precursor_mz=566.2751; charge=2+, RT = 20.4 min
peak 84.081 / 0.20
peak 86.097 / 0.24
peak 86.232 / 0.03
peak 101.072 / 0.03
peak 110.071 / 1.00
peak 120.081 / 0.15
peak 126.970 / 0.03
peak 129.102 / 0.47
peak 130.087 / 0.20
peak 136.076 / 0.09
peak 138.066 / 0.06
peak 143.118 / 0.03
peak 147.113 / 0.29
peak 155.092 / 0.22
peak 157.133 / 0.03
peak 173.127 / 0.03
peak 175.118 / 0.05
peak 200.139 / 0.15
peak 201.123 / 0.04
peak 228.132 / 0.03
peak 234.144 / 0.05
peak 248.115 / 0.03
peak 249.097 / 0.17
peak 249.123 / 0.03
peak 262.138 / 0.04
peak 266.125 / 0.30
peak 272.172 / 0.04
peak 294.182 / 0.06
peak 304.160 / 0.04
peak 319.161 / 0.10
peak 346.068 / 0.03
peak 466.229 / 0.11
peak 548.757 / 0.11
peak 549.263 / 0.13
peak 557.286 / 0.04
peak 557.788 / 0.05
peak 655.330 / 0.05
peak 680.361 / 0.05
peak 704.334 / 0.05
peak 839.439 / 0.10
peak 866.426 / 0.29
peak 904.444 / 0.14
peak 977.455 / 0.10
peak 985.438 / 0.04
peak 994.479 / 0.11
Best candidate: HQGEITFGDK
Probability correct: 99%
PTMs: none; Formula: C49H74N14O17; Calculated monoisotopic mass: 1130.5356 Da; Error: +0.0 ppm; Explained intensity: 72%; Backbone bonds with an ion: 7 of 9; Order taken from the database: G3-E4, I5-T6
Peak identities:
* 84.081 = immonium K-17
* 86.097 = immonium L/I
* 101.072 = immonium Q
* 110.071 = immonium H
* 120.081 = immonium F
* 129.102 = y1-18
* 130.087 = y1-17
* 147.113 = y1
* 248.115 = b2-18
* 249.097 = b2-17
* 249.123 = int TF
* 262.138 = y2
* 266.125 = b2
* 319.161 = y3
* 466.229 = y4
* 549.263 = y5-18
* 680.361 = y6
* 866.426 = y8
* 977.455 = y9-17
* 985.438 = b9
* 994.479 = y9

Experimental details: The peptides result from digestion with trypsin. The experiment used Q Exactive HF as its mass spectrometer.